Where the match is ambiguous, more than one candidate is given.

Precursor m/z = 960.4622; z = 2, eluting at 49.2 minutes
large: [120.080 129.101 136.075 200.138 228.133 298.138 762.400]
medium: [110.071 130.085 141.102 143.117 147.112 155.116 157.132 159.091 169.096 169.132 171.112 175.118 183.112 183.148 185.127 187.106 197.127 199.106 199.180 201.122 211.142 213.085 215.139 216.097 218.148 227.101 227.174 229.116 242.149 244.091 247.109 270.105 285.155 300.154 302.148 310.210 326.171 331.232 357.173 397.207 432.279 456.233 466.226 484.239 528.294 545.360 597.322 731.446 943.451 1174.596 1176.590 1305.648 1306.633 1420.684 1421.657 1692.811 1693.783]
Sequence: NIGSQDMNDDVWLTLAK [99%]
Modified residues: none; Mass error: +0.2 ppm; Share of listed intensity explained: 39%; Observed mass: 1918.910 Da; Peptide ends: one end was not made by the enzyme
Labelled peaks: y1 = 147.112, y2 = 218.148, y3 = 331.232, y4 = 432.279, y5 = 545.360, y6 = 731.446, y10 = 1174.596, y11 = 1305.648, y12 = 1420.684, y15 = 1692.811, b2 = 228.133, b3 = 285.155, y1-H2O = 129.101, y1-NH3 = 130.085, y2-NH3 = 201.122, a2 = 200.138, W immonium = 159.091

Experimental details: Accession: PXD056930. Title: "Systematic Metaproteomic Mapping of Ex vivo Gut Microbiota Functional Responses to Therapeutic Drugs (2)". Recorded for this sample: organism: human gut metagenome; material: feces (ex vivo cultured gut microbiota). Protein cleavage by trypsin. Which instrument and fragmentation? Orbitrap Exploris 480 and HCD.